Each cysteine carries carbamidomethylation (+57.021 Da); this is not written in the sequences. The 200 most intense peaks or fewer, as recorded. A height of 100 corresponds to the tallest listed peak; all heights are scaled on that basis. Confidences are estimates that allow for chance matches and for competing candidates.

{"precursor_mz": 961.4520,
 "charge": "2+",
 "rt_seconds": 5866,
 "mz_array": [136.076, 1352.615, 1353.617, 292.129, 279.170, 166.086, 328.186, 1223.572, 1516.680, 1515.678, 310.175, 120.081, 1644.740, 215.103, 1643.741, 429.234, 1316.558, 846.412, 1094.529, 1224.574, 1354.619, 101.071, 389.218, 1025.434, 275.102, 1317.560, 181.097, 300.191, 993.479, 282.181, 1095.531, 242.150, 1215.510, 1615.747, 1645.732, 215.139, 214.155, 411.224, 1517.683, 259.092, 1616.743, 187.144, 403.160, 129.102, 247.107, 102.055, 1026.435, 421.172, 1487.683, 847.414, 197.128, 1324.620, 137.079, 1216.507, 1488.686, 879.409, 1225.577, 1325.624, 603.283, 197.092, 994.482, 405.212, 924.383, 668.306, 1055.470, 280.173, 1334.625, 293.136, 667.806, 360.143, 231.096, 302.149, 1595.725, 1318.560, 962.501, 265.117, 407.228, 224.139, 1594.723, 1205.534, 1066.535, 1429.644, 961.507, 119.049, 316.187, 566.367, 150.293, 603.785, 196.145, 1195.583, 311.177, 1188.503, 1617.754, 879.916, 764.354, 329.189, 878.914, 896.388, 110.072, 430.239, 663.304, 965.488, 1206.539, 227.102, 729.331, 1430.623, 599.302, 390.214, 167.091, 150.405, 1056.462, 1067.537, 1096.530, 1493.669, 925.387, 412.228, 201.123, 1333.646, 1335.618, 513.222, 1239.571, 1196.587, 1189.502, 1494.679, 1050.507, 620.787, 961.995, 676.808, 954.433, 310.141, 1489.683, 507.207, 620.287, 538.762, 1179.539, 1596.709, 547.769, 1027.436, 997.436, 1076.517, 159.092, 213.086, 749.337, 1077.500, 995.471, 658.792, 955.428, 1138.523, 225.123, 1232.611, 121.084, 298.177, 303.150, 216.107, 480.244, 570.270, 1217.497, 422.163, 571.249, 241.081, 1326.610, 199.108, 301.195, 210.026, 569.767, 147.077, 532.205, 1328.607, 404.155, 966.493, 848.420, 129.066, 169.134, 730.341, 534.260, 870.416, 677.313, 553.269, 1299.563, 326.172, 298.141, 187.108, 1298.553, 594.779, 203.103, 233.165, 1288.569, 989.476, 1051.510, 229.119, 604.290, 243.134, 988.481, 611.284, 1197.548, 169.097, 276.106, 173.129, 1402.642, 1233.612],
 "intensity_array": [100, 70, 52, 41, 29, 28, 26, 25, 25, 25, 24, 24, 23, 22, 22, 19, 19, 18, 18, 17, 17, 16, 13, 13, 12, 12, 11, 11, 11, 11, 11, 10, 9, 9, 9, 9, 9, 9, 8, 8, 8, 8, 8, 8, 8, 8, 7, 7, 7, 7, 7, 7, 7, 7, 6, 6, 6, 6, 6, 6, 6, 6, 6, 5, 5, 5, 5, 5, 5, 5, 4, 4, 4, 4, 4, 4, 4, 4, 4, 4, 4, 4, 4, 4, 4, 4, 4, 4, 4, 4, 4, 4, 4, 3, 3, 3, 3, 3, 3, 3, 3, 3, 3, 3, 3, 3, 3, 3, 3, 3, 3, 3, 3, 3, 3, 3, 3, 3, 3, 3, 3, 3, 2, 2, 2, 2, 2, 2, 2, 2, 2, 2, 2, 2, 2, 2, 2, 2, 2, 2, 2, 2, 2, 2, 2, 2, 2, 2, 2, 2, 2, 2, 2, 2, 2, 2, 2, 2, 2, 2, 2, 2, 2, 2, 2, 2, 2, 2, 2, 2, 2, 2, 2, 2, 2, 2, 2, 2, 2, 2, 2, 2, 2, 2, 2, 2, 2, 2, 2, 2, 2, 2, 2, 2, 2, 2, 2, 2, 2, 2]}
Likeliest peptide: (ac)-ATITCTRFTEEYQLF
Confidence: 99%
Calculated mass: 1920.8928 Da
Mass error: -1.7 ppm
Matched intensity: 75%
Protein's organism: Homo sapiens
Precursor neutral mass: 1920.889 Da
Order taken from the database: A1-T2, T6-R7
Ion assignments: 101.071 is imm. Q; 102.055 is imm. E; 120.081 is imm. F; 121.084 is imm. F+i; 136.076 is imm. Y; 137.079 is imm. Y+i; 166.086 is y(1); 167.091 is y(1)+i; 187.108 is a(2); 187.144 is int TI-CO; 197.092 is b(2)-H2O; 197.128 is int TI-H2O; 203.103 is int TE-CO; 213.086 is int TE-H2O; 214.155 is int QL-CO; 215.103 is b(2); 215.139 is int TI; 216.107 is b(2)+i; 231.096 is int TE; 241.081 is int EE-H2O; 242.150 is int QL; 259.092 is int EE; 279.170 is y(2); 280.173 is y(2)+i; 292.129 is int YQ; 298.177 is int TIT-H2O; 300.191 is a(3); 301.195 is a(3)+i; 310.175 is b(3)-H2O; 311.177 is b(3)-H2O+i; 316.187 is int TIT; 328.186 is b(3); 329.189 is b(3)+i; 389.218 is y(3)-H2O; 403.160 is int EYQ-H2O; 405.212 is int YQL; 407.228 is y(3); 411.224 is b(4)-H2O; 412.228 is b(4)-H2O+i; 421.172 is int EYQ; 429.234 is b(4); 430.239 is b(4)+i; 507.207 is int FTEE; 534.260 is int EYQL; 538.762 is b(9)-H2O^2; 547.769 is b(9)^2; 553.269 is y(4)-NH3; 571.249 is b(5)-H2O; 603.283 is b(10)-H2O^2; 603.785 is b(10)-H2O^2+i; 604.290 is b(10)-H2O^2+2i; 667.806 is b(11)-H2O^2; 668.306 is b(11)-H2O^2+i; 676.808 is b(11)^2; 677.313 is b(11)^2+i; 749.337 is b(12)-H2O^2; 846.412 is b(7); 847.414 is b(7)+i; 848.420 is b(7)+2i; 878.914 is b(14)^2; 879.409 is b(14)^2+i; 879.916 is b(14)^2+2i; 965.488 is a(8); 966.493 is a(8)+i; 993.479 is b(8); 994.482 is b(8)+i; 1066.535 is a(9); 1067.537 is a(9)+i; 1076.517 is b(9)-H2O; 1077.500 is b(9)-NH3; 1094.529 is b(9); 1095.531 is b(9)+i; 1096.530 is b(9)+2i; 1195.583 is a(10); 1196.587 is a(10)+i; 1223.572 is b(10); 1224.574 is b(10)+i; 1225.577 is b(10)+2i; 1324.620 is a(11); 1325.624 is a(11)+i; 1333.646 is y(10); 1352.615 is b(11); 1353.617 is b(11)+i; 1354.619 is b(11)+2i; 1487.683 is a(12); 1488.686 is a(12)+i; 1489.683 is a(12)+2i; 1493.669 is y(11); 1494.679 is y(11)+i; 1515.678 is b(12); 1516.680 is b(12)+i; 1517.683 is b(12)+2i; 1594.723 is y(12); 1595.725 is y(12)+i; 1615.747 is a(13); 1616.743 is a(13)+i; 1617.754 is a(13)+2i; 1643.741 is b(13); 1644.740 is b(13)+i; 1645.732 is b(13)+2i

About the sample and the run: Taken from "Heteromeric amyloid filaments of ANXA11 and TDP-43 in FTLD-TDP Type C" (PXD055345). organism=Homo sapiens. Recorded for this sample: material: prefrontal cortex, sarkosyl-insoluble filament extract; clinical group: FTLD-TDP type C; extract: sarkosyl-insoluble, chymotrypsin digest; fraction: 1. For digestion, chymotrypsin was used. Which instrument and fragmentation? Q Exactive Plus and HCD.